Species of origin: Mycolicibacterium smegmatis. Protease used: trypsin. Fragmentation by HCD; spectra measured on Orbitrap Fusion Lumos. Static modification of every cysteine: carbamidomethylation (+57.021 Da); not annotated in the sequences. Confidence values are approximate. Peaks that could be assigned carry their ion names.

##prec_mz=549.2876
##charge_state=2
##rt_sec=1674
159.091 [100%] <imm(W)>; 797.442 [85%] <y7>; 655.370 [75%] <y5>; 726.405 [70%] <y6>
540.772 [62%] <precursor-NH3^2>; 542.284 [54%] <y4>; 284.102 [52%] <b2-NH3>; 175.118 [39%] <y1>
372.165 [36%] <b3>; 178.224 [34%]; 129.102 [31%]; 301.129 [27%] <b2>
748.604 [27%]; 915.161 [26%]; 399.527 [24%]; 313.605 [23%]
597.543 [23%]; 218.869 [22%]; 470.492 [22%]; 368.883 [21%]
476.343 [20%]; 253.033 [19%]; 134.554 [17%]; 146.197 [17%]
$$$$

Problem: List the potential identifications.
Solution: WNAAIMVHR, 99%